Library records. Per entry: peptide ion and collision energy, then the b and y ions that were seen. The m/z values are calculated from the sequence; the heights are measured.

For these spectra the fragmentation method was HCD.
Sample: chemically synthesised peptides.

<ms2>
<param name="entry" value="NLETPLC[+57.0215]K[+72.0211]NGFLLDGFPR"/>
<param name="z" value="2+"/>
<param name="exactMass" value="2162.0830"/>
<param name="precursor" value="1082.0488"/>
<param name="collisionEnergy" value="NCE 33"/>
<mz>175.12 228.13 272.17 357.18 419.24 458.22 476.26 555.28 591.29 704.37 817.46 1021.55 1135.59 1335.71</mz>
<intensity>0.70 0.81 0.32 0.47 0.08 0.09 1.00 0.19 0.36 0.13 0.15 0.18 0.20 0.09</intensity>
<annotation>"y1" "b2" "y2" "b3" "y3" "b4" "y4" "b5" "y5" "y6" "y7" "y9" "y10" "y11"</annotation>
</ms2>

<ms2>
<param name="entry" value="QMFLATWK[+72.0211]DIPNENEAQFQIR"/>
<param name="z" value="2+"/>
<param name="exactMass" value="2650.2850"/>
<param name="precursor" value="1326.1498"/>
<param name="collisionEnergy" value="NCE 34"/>
<mz>175.12 260.11 288.20 407.17 416.26 563.33 691.39 762.43 1005.51 1134.55 1345.65 1403.70 1458.73 1573.76 1773.88</mz>
<intensity>0.28 0.17 0.14 0.22 0.06 0.06 0.06 0.12 0.08 0.06 1.00 0.05 0.24 0.22 0.12</intensity>
<annotation>"y1" "b2" "y2" "b3" "y3" "y4" "y5" "y6" "y8" "y9" "y11" "b11" "y12" "y13" "y14"</annotation>
</ms2>

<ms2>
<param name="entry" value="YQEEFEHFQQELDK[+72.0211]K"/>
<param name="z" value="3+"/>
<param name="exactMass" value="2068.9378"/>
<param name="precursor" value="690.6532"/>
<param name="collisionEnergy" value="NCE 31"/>
<mz>147.11 292.13 347.23 421.17 462.26 480.75 550.21 555.73 575.34 622.82 687.34 760.87 825.39 826.33 832.44 889.92 953.94 960.50 1107.57 1244.63 1373.67</mz>
<intensity>1.00 0.54 0.83 0.12 0.36 0.01 0.03 0.03 0.27 0.19 0.06 0.12 0.16 0.02 0.27 0.61 0.10 0.11 0.35 0.21 0.01</intensity>
<annotation>"y1" "b2" "y2" "b3" "y3" "y7²⁺" "b4" "b8²⁺" "y4" "y9²⁺" "y10²⁺" "y11²⁺" "y12²⁺" "b6" "y6" "y13²⁺" "y14²⁺" "y7" "y8" "y9" "y10"</annotation>
</ms2>

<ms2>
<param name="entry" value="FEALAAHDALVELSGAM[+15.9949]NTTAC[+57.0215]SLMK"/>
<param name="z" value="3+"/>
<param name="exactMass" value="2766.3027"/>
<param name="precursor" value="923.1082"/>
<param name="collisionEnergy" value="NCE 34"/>
<mz>147.11 277.12 278.15 478.27 520.26 810.38 855.40 926.44 1039.52 1138.59 1267.63</mz>
<intensity>0.78 0.20 0.22 0.16 0.17 0.25 0.65 0.46 1.00 0.32 0.58</intensity>
<annotation>"y1" "b2" "y2" "y4" "b10²⁺" "y7" "b8" "b9" "b10" "b11" "b12"</annotation>
</ms2>

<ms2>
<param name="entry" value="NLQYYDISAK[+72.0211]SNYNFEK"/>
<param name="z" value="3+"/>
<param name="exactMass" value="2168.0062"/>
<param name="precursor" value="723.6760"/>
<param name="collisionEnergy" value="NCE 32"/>
<mz>138.58 147.11 228.13 276.16 356.19 423.22 451.21 519.26 537.27 551.26 586.78 678.33 682.32 700.33 735.35 744.35 797.35 814.37 901.41 910.43 947.44 997.46 1068.50 1101.52 1172.56 1259.59 1355.65 1372.67</mz>
<intensity>0.01 0.51 0.38 0.20 0.60 0.27 0.07 0.28 0.39 0.14 0.03 0.07 0.10 0.22 0.01 0.03 0.31 0.38 1.00 0.15 0.01 0.04 0.08 0.36 0.22 0.22 0.02 0.01</intensity>
<annotation>"y2²⁺" "y1" "b2" "y2" "b3" "y3" "y7²⁺" "b4" "y4" "y8²⁺" "y9²⁺" "b11²⁺" "b5" "y5" "b12²⁺" "y12²⁺" "b6" "y6" "y7" "b7" "b15²⁺" "b8" "b9" "y8" "y9" "y10" "b11" "y11"</annotation>
</ms2>

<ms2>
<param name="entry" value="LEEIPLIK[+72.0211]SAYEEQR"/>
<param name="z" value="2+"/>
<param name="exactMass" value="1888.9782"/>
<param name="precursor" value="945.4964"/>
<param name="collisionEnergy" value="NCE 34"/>
<mz>175.12 243.13 303.18 372.18 432.22 485.26 541.76 561.26 582.31 598.30 695.40 703.37 724.33 759.91 795.36 882.40 1082.51 1195.60 1308.68 1405.73 1518.82 1647.86</mz>
<intensity>0.07 0.49 0.08 0.47 0.04 0.03 0.01 0.03 0.03 0.01 0.03 0.12 0.06 0.01 0.07 0.30 0.35 0.19 0.08 1.00 0.03 0.02</intensity>
<annotation>"y1" "b2" "y2" "b3" "y3" "b4" "y8²⁺" "y4" "b5" "y9²⁺" "b6" "y11²⁺" "y5" "y12²⁺" "y6" "y7" "y8" "y9" "y10" "y11" "y12" "y13"</annotation>
</ms2>

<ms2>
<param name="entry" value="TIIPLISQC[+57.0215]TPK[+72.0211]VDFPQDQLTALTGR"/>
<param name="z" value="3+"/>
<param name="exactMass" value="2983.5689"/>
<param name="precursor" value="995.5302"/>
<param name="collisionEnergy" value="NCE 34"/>
<mz>175.12 215.14 232.14 328.22 333.19 425.28 446.27 517.31 538.36 600.32 618.36 651.44 673.86 731.44 738.48 859.50 866.53 929.49 942.00 974.53 1102.59 1184.12 1199.64 1346.71 1377.23 1461.73 1560.80 1760.92 1857.97 1959.02</mz>
<intensity>0.10 0.56 0.13 0.08 0.24 0.09 0.15 0.18 0.10 0.24 0.28 0.07 0.05 0.17 0.01 0.28 0.01 0.04 0.02 0.30 0.15 0.01 1.00 0.23 0.07 0.26 0.10 0.01 0.06 0.01</intensity>
<annotation>"y1" "b2" "y2" "b3" "y3" "b4" "y4" "y5" "b5" "y11²⁺" "y6" "b6" "y12²⁺" "y7" "b7" "y8" "b8" "y16²⁺" "b16²⁺" "y9" "y10" "b20²⁺" "y11" "y12" "b24²⁺" "y13" "y14" "y15" "y16" "y17"</annotation>
</ms2>

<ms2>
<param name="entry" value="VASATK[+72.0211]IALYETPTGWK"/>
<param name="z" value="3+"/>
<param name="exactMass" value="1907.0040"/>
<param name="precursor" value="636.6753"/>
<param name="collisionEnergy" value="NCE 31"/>
<mz>147.11 171.11 246.13 258.14 294.66 315.68 329.18 333.19 345.18 372.22 390.21 407.74 430.23 491.26 583.30 588.31 630.35 689.36 743.43 814.47 818.40 881.46 927.55 981.47 1094.55 1165.59 1278.67 1320.70 1478.79</mz>
<intensity>0.33 1.00 0.65 0.07 0.19 0.17 0.05 0.10 0.05 0.09 0.16 0.07 0.09 0.19 0.01 0.80 0.29 0.73 0.25 0.58 0.53 0.01 0.09 0.71 0.28 0.06 0.01 0.01 0.02</intensity>
<annotation>"y1" "b2" "y4²⁺" "b3" "y5²⁺" "b6²⁺" "b4" "y2" "y6²⁺" "b7²⁺" "y3" "b8²⁺" "b5" "y4" "y10²⁺" "y5" "b6" "y6" "b7" "b8" "y7" "b16²⁺" "b9" "y8" "y9" "y10" "y11" "b12" "y12"</annotation>
</ms2>

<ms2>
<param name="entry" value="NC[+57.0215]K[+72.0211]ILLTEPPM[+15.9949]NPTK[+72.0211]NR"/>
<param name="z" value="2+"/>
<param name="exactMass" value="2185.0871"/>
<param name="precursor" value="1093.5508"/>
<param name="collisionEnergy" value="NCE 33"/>
<mz>175.12 289.16 571.78 687.38 801.42 1045.51 1142.56 1271.60 1372.65 1485.74 1598.82</mz>
<intensity>0.09 0.03 0.05 0.12 0.07 0.03 1.00 0.13 0.22 0.11 0.10</intensity>
<annotation>"y1" "y2" "y9²⁺" "y5" "y6" "y8" "y9" "y10" "y11" "y12" "y13"</annotation>
</ms2>

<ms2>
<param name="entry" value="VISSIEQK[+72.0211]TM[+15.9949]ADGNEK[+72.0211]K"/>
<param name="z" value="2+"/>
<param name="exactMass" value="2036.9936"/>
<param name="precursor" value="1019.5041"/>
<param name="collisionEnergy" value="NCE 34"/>
<mz>147.11 213.16 300.19 347.23 387.22 476.27 500.31 590.31 629.35 647.34 762.36 833.40 980.44 1081.48 1281.60 1409.66 1538.70 1825.85</mz>
<intensity>0.20 1.00 0.30 0.68 0.26 0.18 0.17 0.16 0.09 0.98 0.52 0.77 0.40 0.78 0.46 0.15 0.37 0.10</intensity>
<annotation>"y1" "b2" "b3" "y2" "b4" "y3" "b5" "y4" "b6" "y5" "y6" "y7" "y8" "y9" "y10" "y11" "y12" "y15"</annotation>
</ms2>

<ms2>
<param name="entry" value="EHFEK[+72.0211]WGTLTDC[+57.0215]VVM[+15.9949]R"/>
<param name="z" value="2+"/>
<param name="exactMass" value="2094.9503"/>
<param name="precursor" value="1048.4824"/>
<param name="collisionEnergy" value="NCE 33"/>
<mz>175.12 267.11 322.15 414.18 421.22 520.29 543.22 743.34 929.42 986.44 1009.48 1087.48 1167.55 1200.57 1301.62 1416.64</mz>
<intensity>0.18 1.00 0.05 0.67 0.04 0.03 0.33 0.45 0.17 0.08 0.06 0.04 0.09 0.04 0.02 0.02</intensity>
<annotation>"y1" "b2" "y2" "b3" "y3" "y4" "b4" "b5" "b6" "b7" "y8" "b8" "y10" "b9" "b10" "b11"</annotation>
</ms2>

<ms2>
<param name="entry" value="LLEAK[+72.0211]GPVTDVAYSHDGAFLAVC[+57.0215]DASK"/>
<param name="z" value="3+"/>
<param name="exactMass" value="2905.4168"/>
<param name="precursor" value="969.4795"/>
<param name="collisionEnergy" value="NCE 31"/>
<mz>147.11 227.18 234.14 305.18 356.22 375.68 420.21 427.26 627.37 684.39 715.38 758.90 781.45 820.87 880.51 905.93 1022.50 1112.02 1138.56 1140.53 1195.66 1266.69 1276.11 1390.64</mz>
<intensity>0.11 1.00 0.10 0.23 0.47 0.02 0.14 0.38 0.09 0.06 0.01 0.01 0.01 0.01 0.01 0.01 0.02 0.02 0.03 0.45 0.01 0.01 0.01 0.01</intensity>
<annotation>"y1" "b2" "y2" "y3" "b3" "y7²⁺" "y4" "b4" "b5" "b6" "b13²⁺" "b14²⁺" "b7" "y15²⁺" "b8" "y17²⁺" "b19²⁺" "y21²⁺" "y11" "y22²⁺" "b11" "b12" "y24²⁺" "y13"</annotation>
</ms2>

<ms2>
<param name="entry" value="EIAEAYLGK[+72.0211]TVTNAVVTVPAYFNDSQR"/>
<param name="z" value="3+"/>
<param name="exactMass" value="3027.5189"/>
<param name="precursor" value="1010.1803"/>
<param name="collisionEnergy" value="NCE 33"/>
<mz>175.12 243.13 303.18 314.17 390.21 443.21 505.24 514.25 524.27 549.25 574.80 598.79 619.28 624.33 649.31 674.85 677.31 731.87 766.35 767.39 790.40 816.93 847.42 929.41 1000.45 1047.54 1091.56 1097.50 1148.58 1196.57 1247.65 1293.66 1297.62 1348.70 1396.69 1495.75 1533.78 1566.79 1632.85 1680.83 1781.88</mz>
<intensity>0.02 0.04 0.01 0.03 0.09 0.03 0.01 0.05 0.01 0.07 0.01 0.01 0.03 0.01 0.02 0.01 0.07 0.01 0.05 0.05 0.05 0.01 0.01 0.06 0.04 0.04 0.03 1.00 0.01 0.06 0.01 0.01 0.12 0.01 0.09 0.02 0.03 0.01 0.01 0.01 0.01</intensity>
<annotation>"y1" "b2" "y2" "b3" "y3" "b4" "y4" "b5" "b9²⁺" "y9²⁺" "b10²⁺" "y10²⁺" "y5" "b11²⁺" "y11²⁺" "b12²⁺" "b6" "b13²⁺" "y6" "b14²⁺" "b7" "b15²⁺" "b8" "y7" "y8" "b9" "y19²⁺" "y9" "b10" "y10" "b11" "y23²⁺" "y11" "b12" "y12" "y13" "b14" "y14" "b15" "y15" "y16"</annotation>
</ms2>